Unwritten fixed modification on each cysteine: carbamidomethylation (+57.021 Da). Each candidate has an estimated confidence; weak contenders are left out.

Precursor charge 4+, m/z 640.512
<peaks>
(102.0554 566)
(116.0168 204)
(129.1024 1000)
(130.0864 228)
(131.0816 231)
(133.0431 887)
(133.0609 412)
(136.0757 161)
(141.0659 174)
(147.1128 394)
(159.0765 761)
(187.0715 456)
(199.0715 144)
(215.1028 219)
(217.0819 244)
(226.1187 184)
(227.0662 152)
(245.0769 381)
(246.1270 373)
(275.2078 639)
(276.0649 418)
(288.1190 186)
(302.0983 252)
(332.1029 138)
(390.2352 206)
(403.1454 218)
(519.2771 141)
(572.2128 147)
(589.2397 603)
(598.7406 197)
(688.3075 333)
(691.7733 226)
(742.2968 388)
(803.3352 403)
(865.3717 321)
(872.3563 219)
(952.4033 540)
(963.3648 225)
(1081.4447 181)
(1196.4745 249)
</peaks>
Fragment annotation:
147.1128 y1 +K
275.2078 y2 +K
390.2352 y3 +D
519.2771 y4 +E
865.3717 y7 +GCE
952.4033 y8 +S
1081.4447 y9 +E
1196.4745 y10 +D
598.7406 y10++
691.7733 y12++ +GE
742.2968 y13++ +T
589.2397 b5
688.3075 b6 +V
803.3352 b7 +D
963.3648 b8 +C
129.1024 y1-H2O
130.0864 y1-NH3
572.2128 b5-NH3
131.0816 int(TG-CO)
141.0659 int(TG-H2O)
159.0765 int(TG)
187.0715 int(GE)
199.0715 int(ES-H2O)
215.1028 int(VD)
217.0819 int(ES)
227.0662 int(ED-H2O)
245.0769 int(ED)
276.0649 int(DC)
288.1190 int(TGE)
302.0983 int(GED)
332.1029 int(CNG)
403.1454 int(TGED)
102.0554 E immonium
133.0431 C(cam) immonium
Candidates:
1. KCNGEVDCITGEDESGCEEDKK, probability 99%
Mods: only the fixed ones
Molecular formula: C98H159N29O45S3
Explained intensity: 88%
Protein: Complement factor I (Cfi, Q9WUW3)

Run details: The sample material stems from Rattus norvegicus. Sample conditions: method: nanoLC-MS/MS, data-dependent acquisition, label-free. The proteins underwent trypsin digestion.